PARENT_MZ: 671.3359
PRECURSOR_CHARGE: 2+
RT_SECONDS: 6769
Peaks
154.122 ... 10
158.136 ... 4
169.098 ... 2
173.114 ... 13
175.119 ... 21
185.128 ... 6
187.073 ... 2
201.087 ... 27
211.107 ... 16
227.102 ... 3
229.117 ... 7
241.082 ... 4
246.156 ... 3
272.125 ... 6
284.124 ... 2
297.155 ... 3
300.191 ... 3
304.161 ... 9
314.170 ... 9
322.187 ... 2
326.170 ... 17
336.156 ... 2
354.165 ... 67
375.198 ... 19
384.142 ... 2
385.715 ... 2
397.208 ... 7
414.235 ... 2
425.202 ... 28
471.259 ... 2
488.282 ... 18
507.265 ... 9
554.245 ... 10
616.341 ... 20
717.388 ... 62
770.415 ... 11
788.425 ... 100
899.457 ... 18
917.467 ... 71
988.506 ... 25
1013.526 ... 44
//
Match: (pyro)-QELAEATQLAER, 99%
Formula: C56H92N16O22 | Matched intensity: 82% | Cleavages seen: 10 of 11 | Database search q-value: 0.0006 | Measured neutral mass: 1340.657 Da | Stretches of unproven order: Q1-E2
Annotation:
- 175.119: y1
- 185.128: internal-LA
- 201.087: internal-AE
- 241.082: b2
- 272.125: internal-AEA
- 304.161: y2
- 314.170: internal-ELA
- 326.170: a3
- 336.156: b3-H2O
- 354.165: b3
- 375.198: y3
- 385.715: y7-H2O++
- 397.208: a4
- 414.235: internal-ATQL
- 425.202: b4
- 471.259: y4-NH3
- 488.282: y4
- 554.245: b5
- 616.341: y5
- 717.388: y6
- 770.415: y7-H2O
- 788.425: y7
- 899.457: y8-H2O
- 917.467: y8
- 988.506: y9

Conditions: This sample is of Chlamydomonas reinhardtii origin. Cell lysis, protein N-termini and lysines butyrylated with light (wild type) or heavy 13C4 (mutant) NHS-butyrate, 1:1 mixing, ArgC-like trypsin digestion, SCX N-terminal peptide enrichment, methionine oxidation; nanoLC C18, Q Exactive HF DDA top-8. Digestion enzyme: trypsin. These spectra were measured on Q Exactive HF.